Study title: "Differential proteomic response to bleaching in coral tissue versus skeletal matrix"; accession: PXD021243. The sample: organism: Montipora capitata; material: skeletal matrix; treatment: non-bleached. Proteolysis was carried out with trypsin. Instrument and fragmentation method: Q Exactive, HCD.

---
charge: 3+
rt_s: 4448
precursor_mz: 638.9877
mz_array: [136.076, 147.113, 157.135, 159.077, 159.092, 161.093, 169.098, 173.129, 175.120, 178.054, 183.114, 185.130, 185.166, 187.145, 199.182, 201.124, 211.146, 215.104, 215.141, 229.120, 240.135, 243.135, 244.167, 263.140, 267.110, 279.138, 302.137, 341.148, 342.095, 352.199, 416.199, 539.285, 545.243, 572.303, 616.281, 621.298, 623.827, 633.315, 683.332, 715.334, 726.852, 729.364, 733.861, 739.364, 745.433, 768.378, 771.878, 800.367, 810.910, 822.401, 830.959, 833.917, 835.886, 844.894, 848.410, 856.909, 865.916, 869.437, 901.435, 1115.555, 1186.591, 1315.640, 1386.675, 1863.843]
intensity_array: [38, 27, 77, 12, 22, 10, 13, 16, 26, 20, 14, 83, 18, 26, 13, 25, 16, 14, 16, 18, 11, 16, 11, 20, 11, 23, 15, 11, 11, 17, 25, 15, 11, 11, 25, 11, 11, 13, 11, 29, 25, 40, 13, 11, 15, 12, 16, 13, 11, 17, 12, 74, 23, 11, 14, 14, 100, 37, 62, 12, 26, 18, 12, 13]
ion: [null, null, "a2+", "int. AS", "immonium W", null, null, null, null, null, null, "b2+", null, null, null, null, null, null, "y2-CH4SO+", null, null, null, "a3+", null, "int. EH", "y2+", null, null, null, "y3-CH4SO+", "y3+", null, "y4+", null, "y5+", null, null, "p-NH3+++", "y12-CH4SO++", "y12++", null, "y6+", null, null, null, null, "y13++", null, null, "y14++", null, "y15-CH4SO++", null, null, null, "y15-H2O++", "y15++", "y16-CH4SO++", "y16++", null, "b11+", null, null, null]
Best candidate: IASTIGRDEGWLAEHM(ox)L, probability 0.99
Molecular formula: C83H131N23O27S
Precursor mass error: +5.6 ppm
Cleavages seen: 10 of 16
Neutral mass: 1913.941 Da
Order not fixed by the main ion series: G6-W11, M16-L17